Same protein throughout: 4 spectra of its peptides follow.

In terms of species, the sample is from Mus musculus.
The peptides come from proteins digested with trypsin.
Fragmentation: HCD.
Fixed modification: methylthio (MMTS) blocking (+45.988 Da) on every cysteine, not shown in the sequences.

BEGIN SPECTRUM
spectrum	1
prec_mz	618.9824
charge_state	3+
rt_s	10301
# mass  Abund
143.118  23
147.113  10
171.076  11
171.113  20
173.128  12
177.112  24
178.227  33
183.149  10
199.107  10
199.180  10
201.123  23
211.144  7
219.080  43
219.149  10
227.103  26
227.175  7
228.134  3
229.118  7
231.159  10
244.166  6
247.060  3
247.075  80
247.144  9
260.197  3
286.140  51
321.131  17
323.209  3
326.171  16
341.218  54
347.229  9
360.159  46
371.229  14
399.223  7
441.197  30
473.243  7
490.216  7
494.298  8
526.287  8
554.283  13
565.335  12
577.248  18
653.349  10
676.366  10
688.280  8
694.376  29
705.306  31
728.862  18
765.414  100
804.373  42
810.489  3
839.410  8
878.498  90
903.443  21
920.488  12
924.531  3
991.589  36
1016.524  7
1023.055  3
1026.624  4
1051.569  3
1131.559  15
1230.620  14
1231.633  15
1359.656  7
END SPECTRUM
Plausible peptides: {"GLDIPEVDLVVQSCPPK": "99%"}
Assigned peaks:
147.113	y1 +K
244.166	y2 +P
341.218	y3 +P
490.216	y4 +C
577.248	y5 +S
705.306	y6 +Q
804.373	y7 +V
903.443	y8 +V
1016.524	y9 +L
1131.559	y10 +D
1230.620	y11 +V
1359.656	y12 +E
728.862	y13 2+ +P
171.113	b2 +GL
286.140	b3 +D
399.223	b4 +I
839.410	b8
1051.569	b10 +LV
323.209	y3-H2O
688.280	y6-NH3
143.118	a2
371.229	a4
326.171	internal-DIP
441.197	internal-PEVD
554.283	internal-PEVDL
653.349	internal-PEVDLV
1231.633	y11 13C

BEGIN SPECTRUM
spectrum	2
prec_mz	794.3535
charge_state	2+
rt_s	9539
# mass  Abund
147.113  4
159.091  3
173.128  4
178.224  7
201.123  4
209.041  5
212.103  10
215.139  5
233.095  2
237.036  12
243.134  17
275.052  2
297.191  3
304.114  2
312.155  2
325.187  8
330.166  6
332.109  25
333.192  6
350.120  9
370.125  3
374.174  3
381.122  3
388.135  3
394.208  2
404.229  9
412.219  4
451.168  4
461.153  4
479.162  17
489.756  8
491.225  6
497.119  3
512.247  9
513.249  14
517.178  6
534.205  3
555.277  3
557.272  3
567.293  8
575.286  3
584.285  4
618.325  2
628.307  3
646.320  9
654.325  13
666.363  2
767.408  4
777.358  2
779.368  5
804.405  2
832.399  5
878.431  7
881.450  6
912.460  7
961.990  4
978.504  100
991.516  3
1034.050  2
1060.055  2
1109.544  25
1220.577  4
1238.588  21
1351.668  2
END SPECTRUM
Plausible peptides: {"CSIEMPNISYAWK": "99%"}
Assigned peaks:
147.113	y1 +K
333.192	y2 +W
404.229	y3 +A
567.293	y4 +Y
654.325	y5 +S
767.408	y6 +I
881.450	y7 +N
978.504	y8 +P
489.756	y8 2+
1109.544	y9 +M
555.277	y9 2+
1238.588	y10 +E
1351.668	y11 +I
237.036	b2 +CS
350.120	b3 +I
479.162	b4 +E
1220.577	y10-H2O
332.109	b3-H2O
461.153	b4-H2O
209.041	a2
451.168	a4
173.128	internal-SI-CO
201.123	internal-SI
212.103	internal-PN
215.139	internal-IE-CO
243.134	internal-IE
312.155	internal-SIE-H2O
325.187	internal-PNI
330.166	internal-SIE
374.174	internal-IEM
412.219	internal-PNIS
575.286	internal-PNISY
646.320	internal-PNISYA
159.091	immonium W

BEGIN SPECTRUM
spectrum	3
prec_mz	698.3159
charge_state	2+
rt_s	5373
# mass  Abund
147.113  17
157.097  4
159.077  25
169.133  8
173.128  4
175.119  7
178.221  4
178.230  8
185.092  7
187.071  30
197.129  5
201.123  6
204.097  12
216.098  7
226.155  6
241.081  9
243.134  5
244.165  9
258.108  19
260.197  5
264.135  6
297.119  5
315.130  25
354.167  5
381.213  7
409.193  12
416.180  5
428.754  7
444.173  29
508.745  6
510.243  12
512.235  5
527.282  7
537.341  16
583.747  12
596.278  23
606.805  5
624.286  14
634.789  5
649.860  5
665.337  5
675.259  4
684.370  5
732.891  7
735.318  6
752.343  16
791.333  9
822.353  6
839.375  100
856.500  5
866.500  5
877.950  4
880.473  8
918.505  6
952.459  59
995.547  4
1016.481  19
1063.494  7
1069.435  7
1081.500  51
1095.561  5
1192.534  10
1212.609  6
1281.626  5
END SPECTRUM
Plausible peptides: {"DAQELSQNTCIK": "99%"}
Assigned peaks:
147.113	y1 +K
260.197	y2 +I
409.193	y3 +C
510.243	y4 +T
624.286	y5 +N
752.343	y6 +Q
839.375	y7 +S
952.459	y8 +L
1081.500	y9 +E
187.071	b2 +DA
315.130	b3 +Q
444.173	b4 +E
735.318	y6-NH3
822.353	y7-NH3
1063.494	y9-H2O
1192.534	y10-NH3
596.278	y10-H2O 2+
297.119	b3-H2O
159.077	a2
416.180	a4
173.128	internal-LS-CO
201.123	internal-LS
216.098	internal-SQ
243.134	internal-EL
258.108	internal-QE

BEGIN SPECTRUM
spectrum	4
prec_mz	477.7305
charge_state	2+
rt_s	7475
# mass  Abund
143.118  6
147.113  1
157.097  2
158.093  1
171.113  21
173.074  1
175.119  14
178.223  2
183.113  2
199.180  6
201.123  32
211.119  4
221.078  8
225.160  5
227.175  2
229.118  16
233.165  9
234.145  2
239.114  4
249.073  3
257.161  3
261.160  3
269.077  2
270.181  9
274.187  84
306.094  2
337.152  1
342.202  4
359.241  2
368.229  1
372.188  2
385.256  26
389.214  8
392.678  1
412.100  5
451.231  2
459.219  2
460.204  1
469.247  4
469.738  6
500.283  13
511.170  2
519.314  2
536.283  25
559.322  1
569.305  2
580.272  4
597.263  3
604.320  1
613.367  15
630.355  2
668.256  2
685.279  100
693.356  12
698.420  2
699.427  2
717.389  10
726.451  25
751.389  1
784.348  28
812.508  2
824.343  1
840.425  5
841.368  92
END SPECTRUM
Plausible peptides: {"LGVCFDVR": "99%"}
Assigned peaks:
175.119	y1 +R
274.187	y2 +V
389.214	y3 +D
536.283	y4 +F
685.279	y5 +C
784.348	y6 +V
392.678	y6 2+
841.368	y7 +G
171.113	b2 +LG
270.181	b3 +V
158.093	y1-NH3
257.161	y2-NH3
372.188	y3-NH3
668.256	y5-NH3
824.343	y7-NH3
143.118	a2
157.097	internal-GV
221.078	internal-VC-CO
249.073	internal-VC
306.094	internal-GVC
412.100	internal-CFD
511.170	internal-VCFD
Another precursor seems to contribute: DILIDPIR [z=2] - b2 229.118, b3 342.202, y3 385.256, y4 500.283, y5 613.367, y6 726.451

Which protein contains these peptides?
Nucleolar RNA helicase 2 (Ddx21, Q9JIK5).

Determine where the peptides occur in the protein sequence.
DAQELSQNTCIK (522-533), GLDIPEVDLVVQSCPPK (572-588), CSIEMPNISYAWK (715-727), LGVCFDVR (751-758).

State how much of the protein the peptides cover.
Together they cover 50 out of 851 residues (6%).